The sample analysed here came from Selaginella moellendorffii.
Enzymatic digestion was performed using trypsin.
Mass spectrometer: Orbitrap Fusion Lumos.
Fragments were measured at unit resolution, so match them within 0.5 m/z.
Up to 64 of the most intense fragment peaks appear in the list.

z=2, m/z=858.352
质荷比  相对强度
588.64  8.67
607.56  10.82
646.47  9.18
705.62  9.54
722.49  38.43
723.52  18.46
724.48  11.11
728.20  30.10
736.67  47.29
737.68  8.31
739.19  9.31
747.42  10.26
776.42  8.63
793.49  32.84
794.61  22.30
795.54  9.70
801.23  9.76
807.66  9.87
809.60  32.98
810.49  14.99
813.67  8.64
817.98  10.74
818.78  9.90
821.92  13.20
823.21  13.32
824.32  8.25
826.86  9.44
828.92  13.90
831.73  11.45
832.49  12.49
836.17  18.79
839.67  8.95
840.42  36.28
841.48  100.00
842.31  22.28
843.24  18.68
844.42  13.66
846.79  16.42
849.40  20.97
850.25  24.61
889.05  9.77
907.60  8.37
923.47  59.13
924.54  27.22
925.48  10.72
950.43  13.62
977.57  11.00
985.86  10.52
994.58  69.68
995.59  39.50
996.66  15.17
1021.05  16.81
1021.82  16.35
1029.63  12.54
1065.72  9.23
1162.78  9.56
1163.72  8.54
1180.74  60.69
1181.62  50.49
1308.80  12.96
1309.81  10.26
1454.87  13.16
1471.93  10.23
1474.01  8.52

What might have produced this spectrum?
1. LMYQWANSDDDDSR (99%)

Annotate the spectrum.
994.58: y9, 1180.74: y10, 923.47: y8, 1181.62: y10 13C, 736.67: y12++, 995.59: y9 13C, 722.49: b5 or y6, 809.60: y7, 793.49: b6, 924.54: y8 13C, 849.40: precursor-H2O++, 810.49: y7 13C, 1308.80: y11, 977.57: b8-NH3, 1309.81: y11 13C, 776.42: b6-NH3, 907.60: b7

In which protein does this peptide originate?
long-chain-alcohol oxidase (SELMODRAFT_116855, D8SH84), residues 30 to 43; it is shared, with other genes numbering 2.